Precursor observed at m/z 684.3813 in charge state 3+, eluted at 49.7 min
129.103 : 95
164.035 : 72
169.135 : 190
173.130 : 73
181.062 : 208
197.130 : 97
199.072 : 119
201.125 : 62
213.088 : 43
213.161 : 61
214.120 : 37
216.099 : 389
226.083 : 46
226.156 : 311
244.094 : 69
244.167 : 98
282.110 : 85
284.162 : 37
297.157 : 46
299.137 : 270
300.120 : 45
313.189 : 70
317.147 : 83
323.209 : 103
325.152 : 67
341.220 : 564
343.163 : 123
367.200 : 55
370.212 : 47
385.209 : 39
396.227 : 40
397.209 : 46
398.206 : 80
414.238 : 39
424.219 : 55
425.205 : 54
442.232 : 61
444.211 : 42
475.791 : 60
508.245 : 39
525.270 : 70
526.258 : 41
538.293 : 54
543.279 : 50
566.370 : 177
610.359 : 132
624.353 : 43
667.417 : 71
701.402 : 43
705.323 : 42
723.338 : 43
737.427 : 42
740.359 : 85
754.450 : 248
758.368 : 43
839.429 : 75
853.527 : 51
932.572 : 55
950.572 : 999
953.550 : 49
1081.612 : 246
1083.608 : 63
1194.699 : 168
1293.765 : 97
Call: SQTVQN[+0.9840]VVLMPVSTPKPPK 70%; SQTVQ[+0.9840]NVVLMPVSTPKPPK 30%
These differ only in where the modification sits.
Neutral mass: 2050.122 Da
Matched peaks (top candidate):
129.103 : 95 [y1-18]
164.035 : 72 [?]
169.135 : 190 [int(PV-28)]
173.130 : 73 [int(TV-28)]
181.062 : 208 [?]
197.130 : 97 [int(PV)]
199.072 : 119 [b2-17]
201.125 : 62 [int(TV)]
213.088 : 43 [?]
213.161 : 61 [int(VL)]
214.120 : 37 [?]
216.099 : 389 [b2]
226.083 : 46 [?]
226.156 : 311 [y2-18]
244.094 : 69 [int(QN[+0.9840])]
244.167 : 98 [y2]
282.110 : 85 [?]
284.162 : 37 [int(PVS)]
297.157 : 46 [?]
299.137 : 270 [b3-18]
300.120 : 45 [b3-17]
313.189 : 70 [?]
317.147 : 83 [b3]
323.209 : 103 [y3-18]
325.152 : 67 [?]
341.220 : 564 [y3]
343.163 : 123 [int(VQN[+0.9840])]
367.200 : 55 [?]
370.212 : 47 [?]
385.209 : 39 [int(PVST)]
396.227 : 40 [?]
397.209 : 46 [?]
398.206 : 80 [b4-18]
414.238 : 39 [int(STPK)]
424.219 : 55 [?]
425.205 : 54 [?]
442.232 : 61 [int(VQN[+0.9840]V)]
444.211 : 42 [int(TVQN[+0.9840])]
475.791 : 60 [y9^2]
508.245 : 39 [?]
525.270 : 70 [?]
526.258 : 41 [?]
538.293 : 54 [?]
543.279 : 50 [?]
566.370 : 177 [y5]
610.359 : 132 [int(PVSTPK)]
624.353 : 43 [?]
667.417 : 71 [y6]
701.402 : 43 [?]
705.323 : 42 [?]
723.338 : 43 [?]
737.427 : 42 [y7-17]
740.359 : 85 [b7-18]
754.450 : 248 [y7]
758.368 : 43 [b7]
839.429 : 75 [b8-18]
853.527 : 51 [y8]
932.572 : 55 [?]
950.572 : 999 [y9]
953.550 : 49 [?]
1081.612 : 246 [y10]
1083.608 : 63 [?]
1194.699 : 168 [y11]
1293.765 : 97 [y12]

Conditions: Sample: Homo sapiens. Peptides were produced with trypsin as the protease. MS2 fragmentation method: HCD.